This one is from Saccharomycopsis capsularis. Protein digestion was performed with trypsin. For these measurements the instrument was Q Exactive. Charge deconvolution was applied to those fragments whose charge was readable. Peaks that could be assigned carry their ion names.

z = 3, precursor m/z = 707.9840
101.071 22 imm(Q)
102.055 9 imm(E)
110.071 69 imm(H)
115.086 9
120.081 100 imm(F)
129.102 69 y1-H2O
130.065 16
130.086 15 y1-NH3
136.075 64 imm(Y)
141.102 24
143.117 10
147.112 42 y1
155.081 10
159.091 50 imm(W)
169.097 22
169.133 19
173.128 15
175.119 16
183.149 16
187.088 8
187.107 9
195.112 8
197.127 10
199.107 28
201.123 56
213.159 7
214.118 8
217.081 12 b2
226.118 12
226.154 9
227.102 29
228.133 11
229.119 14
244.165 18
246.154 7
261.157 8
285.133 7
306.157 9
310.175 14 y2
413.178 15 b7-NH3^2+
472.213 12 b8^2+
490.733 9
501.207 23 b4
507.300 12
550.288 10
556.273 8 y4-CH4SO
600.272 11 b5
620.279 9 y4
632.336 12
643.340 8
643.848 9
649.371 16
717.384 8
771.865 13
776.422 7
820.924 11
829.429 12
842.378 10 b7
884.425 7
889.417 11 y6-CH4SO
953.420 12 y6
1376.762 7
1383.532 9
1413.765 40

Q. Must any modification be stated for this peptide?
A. Yes, as follows: oxidation on M14.

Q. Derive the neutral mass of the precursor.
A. It comes to 2120.930 Da, via (m/z − 1.00728) × 3.

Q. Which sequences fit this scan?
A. TDFHVNQTPEWFYM[+15.9949]YK
Posterior probability: 0.99

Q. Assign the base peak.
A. The peak at m/z 120.081 is imm(F): the immonium ion of phenylalanine.

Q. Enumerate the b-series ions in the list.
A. b2, b4, b5, b7 and b8.

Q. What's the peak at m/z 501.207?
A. The signal at m/z 501.207 is annotated b4: the first 4 residues (TDFH), charge 1+.

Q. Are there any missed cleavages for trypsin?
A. There are none.